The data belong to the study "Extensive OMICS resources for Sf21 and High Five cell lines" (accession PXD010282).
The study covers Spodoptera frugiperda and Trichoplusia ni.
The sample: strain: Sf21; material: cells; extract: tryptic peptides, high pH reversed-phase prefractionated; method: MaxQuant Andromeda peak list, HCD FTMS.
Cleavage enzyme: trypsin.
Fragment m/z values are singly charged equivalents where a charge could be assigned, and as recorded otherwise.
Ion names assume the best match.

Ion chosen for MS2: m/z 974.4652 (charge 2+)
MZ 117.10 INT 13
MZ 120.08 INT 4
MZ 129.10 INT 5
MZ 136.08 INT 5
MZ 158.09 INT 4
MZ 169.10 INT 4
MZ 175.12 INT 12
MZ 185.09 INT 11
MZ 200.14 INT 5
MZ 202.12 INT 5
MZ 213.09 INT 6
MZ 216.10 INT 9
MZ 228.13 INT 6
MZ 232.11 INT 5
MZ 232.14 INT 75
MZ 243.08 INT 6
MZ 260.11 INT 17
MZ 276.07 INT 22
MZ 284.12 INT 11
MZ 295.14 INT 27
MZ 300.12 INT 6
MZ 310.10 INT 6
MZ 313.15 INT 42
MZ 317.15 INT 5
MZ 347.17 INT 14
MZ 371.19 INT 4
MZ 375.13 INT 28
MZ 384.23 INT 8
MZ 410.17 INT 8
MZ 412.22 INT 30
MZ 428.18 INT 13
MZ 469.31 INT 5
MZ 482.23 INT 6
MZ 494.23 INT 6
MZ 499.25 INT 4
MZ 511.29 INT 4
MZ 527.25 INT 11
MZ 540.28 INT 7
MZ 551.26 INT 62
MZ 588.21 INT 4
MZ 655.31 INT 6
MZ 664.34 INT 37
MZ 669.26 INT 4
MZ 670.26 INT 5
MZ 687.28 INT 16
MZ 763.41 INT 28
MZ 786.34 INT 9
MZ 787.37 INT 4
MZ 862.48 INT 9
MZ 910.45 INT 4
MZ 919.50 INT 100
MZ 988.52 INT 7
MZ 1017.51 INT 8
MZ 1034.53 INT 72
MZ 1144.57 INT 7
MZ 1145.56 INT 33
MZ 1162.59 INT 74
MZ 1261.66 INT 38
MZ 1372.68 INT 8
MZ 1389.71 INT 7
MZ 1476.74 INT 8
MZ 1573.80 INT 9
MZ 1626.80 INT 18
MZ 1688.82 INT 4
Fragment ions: {"175.12": "y1", "232.14": "y2", "347.17": "y3", "494.23": "y4", "551.26": "y5", "664.34": "y6", "763.41": "y7", "862.48": "y8", "919.50": "y9", "1034.53": "y10", "1162.59": "y11", "1261.66": "y12", "1389.71": "y13", "1476.74": "y14", "1573.80": "y15", "1688.82": "y16", "260.11": "b2", "375.13": "b3", "687.28": "b6", "786.34": "b7", "158.09": "y1-NH3", "1017.51": "y10-NH3", "1144.57": "y11-H2O", "1145.56": "y11-NH3", "1372.68": "y13-NH3", "669.26": "b6-H2O", "670.26": "b6-NH3", "232.11": "a2", "185.09": "internal-PS", "200.14": "internal-QV-CO", "213.09": "internal-DP", "216.10": "internal-SQ", "228.13": "internal-QV", "276.07": "internal-C[Carbamidomethyl]D", "295.14": "internal-PSQ-H2O", "300.12": "internal-DPS", "313.15": "internal-PSQ", "371.19": "internal-N[Deamidated]GVV", "412.22": "internal-PSQV", "428.18": "internal-DPSQ", "540.28": "internal-PSQVQ", "655.31": "internal-PSQVQN[Deamidated]", "120.08": "immonium F"}
Best hit: VC[Carbamidomethyl]DPSQVQN[Deamidated]GVVIGFDGR, probability 0.99
PTMs: carbamidomethylation on C2 and deamidation on N9 | Elemental formula: C82H130N24O29S | Error: +0.1 ppm | Explained intensity: 86% | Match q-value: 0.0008